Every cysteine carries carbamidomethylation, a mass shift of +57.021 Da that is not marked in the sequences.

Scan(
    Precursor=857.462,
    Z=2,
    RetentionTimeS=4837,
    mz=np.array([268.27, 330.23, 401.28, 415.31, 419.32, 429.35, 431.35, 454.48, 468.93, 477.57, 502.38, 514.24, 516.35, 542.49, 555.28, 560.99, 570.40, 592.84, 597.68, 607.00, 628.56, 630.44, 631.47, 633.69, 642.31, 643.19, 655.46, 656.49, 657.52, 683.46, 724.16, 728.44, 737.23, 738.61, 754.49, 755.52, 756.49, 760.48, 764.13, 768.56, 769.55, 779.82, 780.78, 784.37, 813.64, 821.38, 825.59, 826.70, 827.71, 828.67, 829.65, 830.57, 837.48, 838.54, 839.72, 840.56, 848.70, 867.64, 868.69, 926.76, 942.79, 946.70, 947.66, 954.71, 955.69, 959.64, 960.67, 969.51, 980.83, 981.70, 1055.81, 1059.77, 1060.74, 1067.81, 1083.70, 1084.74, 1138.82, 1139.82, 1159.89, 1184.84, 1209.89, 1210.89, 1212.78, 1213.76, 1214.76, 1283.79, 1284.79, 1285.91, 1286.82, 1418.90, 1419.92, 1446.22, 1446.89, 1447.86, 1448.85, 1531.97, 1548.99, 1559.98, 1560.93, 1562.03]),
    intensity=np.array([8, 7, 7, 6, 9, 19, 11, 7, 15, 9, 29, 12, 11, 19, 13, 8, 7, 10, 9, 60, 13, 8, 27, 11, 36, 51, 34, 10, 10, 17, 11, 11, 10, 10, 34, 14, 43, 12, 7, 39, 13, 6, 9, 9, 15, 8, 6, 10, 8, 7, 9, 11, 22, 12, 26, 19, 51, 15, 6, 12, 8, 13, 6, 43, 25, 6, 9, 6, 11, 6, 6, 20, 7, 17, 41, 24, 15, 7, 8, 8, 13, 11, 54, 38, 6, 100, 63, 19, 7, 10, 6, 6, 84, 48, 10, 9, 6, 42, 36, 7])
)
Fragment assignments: 268.27 (y2+) | 431.35 (y3+) | 502.38 (y4+) | 631.47 (y5+) | 760.48 (y6+) | 946.70 (y8+) | 1059.77 (y9+) | 1448.85 (y12+) | 429.35 (b3+) | 655.46 (b5+) | 768.56 (b6+) | 954.71 (b8+) | 1083.70 (b9+) | 542.49 (b9++) | 1212.78 (b10+) | 607.00 (b10++) | 1283.79 (b11+) | 1446.89 (b12+) | 724.16 (b12++) | 1559.98 (b13+) | 780.78 (b13++) | 837.48 (b7-H2O+) | 401.28 (a3+) | 1531.97 (a13+) | 848.70 (parent-H2O++) | 656.49 (b5+ isotope) | 769.55 (b6+ isotope) | 947.66 (y8+ isotope) | 955.69 (b8+ isotope) | 1060.74 (y9+ isotope) | 1084.74 (b9+ isotope) | 1213.76 (b10+ isotope) | 1284.79 (b11+ isotope) | 1447.86 (b12+ isotope) | 1560.93 (b13+ isotope)
Likeliest peptide: R[Label:13C(6)15N(4)]VYPELSVEEAYIK[Label:13C(6)15N(2)]
Assignment confidence: 0.99
Also possible: none found
Modifications: a heavy SILAC label on R1 and a heavy SILAC label on K14 | Molecular formula: C66[13C]12H122N12[15N]6O24 | Explained intensity: 57% | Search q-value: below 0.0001 | Species: Staphylococcus aureus | Stretches of unproven order: R1-V2, P4-E5, S7-V8

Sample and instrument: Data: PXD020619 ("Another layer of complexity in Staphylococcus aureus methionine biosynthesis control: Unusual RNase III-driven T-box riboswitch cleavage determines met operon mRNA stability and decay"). This sample is of Staphylococcus aureus subsp. aureus str. Newman origin. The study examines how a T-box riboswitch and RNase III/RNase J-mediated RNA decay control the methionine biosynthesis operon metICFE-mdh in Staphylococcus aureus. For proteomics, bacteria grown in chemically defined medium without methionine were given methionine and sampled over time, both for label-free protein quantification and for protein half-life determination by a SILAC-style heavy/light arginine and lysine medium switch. Proteins were cut into peptides with trypsin. Tandem mass spectra were obtained by CID. MS2 resolution: low (0.5 m/z tolerance).